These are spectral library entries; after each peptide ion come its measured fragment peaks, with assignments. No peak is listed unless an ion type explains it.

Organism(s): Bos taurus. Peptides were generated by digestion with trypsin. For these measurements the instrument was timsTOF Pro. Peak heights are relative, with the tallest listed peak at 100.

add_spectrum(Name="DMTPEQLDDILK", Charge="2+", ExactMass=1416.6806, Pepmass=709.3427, mz=np.array([247.0719, 348.1189, 355.1578, 422.7361, 457.2218, 468.2401, 488.3023, 526.7735, 577.3021, 583.2682, 586.3065, 586.8088, 603.3289, 643.3119, 698.2920, 716.4124, 826.4498, 827.4343, 844.4719, 955.4989, 973.5130, 1052.5521, 1070.5623, 1153.6013, 1171.6101]), i=np.array([2, 6, 2, 1, 2, 1, 4, 1, 4, 7, 10, 12, 6, 1, 8, 13, 3, 3, 16, 2, 8, 5, 100, 9, 8]), ann=["b2", "b3", "int PEQ", "y7++", "int LDDI", "int PEQL", "y4", "y9-H2O++", "y10-H2O++", "int PEQLD", "y10++", "y10++ M+1", "y5", "y11-NH3++", "int PEQLDD", "y6", "y7-H2O", "y7-NH3", "y7", "y8-H2O", "y8", "y9-H2O", "y9", "y10-H2O", "y10"])
Confidence in the match: firm

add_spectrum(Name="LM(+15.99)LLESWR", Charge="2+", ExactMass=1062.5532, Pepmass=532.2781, mz=np.array([374.2073, 430.2112, 448.2267, 577.2708, 690.3508, 803.4319]), i=np.array([9, 10, 18, 25, 73, 100]), ann=["b3", "y3-H2O", "y3", "y4", "y5", "y6"])
Confidence in the match: firm